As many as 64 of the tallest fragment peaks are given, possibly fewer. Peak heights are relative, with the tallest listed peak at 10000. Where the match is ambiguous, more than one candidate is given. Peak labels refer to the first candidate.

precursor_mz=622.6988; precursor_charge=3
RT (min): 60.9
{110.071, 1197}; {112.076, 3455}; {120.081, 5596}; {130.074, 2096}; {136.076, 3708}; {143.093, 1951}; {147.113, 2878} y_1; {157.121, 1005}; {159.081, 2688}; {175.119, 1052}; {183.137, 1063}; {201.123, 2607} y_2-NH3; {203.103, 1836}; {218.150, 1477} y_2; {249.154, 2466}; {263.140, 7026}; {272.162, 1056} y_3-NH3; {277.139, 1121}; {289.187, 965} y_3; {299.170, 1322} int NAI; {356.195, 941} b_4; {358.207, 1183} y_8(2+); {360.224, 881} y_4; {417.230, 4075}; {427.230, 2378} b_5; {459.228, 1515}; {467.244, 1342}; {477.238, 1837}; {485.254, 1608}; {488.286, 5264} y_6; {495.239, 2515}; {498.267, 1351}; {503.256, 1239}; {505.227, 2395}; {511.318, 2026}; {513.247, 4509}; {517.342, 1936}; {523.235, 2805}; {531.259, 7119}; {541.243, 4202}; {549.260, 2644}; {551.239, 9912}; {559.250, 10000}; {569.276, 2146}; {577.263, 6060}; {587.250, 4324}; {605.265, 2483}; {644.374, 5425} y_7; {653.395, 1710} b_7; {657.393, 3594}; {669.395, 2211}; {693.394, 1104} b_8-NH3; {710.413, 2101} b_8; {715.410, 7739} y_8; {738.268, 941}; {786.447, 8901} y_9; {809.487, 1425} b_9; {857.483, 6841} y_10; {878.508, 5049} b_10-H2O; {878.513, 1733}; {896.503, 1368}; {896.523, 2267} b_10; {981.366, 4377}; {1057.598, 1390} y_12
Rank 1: LGANAILGVSLAAAK(+27.99)AGAAAK
Assignment confidence: probable, 90%
Not ruled out: none close
PTMs: formylation on K15 | Molecular formula: C82H144N24O25 | Monoisotopic mass: 1865.0734 Da | Mass error: +0.6 ppm | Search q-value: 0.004 | Precursor neutral mass: 1865.075 Da | Order not shown by the fragments: L1-N4, A16-G17

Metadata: Cleaved with trypsin.